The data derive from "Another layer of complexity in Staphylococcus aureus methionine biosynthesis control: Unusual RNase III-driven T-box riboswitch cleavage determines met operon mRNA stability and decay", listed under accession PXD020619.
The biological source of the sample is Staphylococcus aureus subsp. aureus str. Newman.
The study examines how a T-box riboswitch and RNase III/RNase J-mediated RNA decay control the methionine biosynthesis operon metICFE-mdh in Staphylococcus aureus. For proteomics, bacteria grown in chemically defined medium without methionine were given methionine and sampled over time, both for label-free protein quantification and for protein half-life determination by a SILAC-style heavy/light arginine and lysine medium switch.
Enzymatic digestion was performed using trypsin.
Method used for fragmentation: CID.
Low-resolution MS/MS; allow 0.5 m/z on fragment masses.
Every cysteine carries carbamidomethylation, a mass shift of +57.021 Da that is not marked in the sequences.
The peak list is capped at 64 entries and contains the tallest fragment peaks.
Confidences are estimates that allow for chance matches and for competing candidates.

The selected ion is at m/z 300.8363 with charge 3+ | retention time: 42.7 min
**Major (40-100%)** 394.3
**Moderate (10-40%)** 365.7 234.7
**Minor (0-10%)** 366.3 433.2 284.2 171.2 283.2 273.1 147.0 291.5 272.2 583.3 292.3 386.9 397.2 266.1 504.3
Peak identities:
mz,ion
171.2,b2
234.7,y4^2+
283.2,y5-H2O^2+
284.2,y2
365.7,y6^2+
394.3,y7^2+
433.2,b4
504.3,b5
583.3,y5
Top hit: IGFDAIHK
P(correct): 0.99
Share of listed intensity explained: 90%
Cleavages seen: 6 of 7
Taxon: Staphylococcus aureus
Precursor neutral mass: 899.487 Da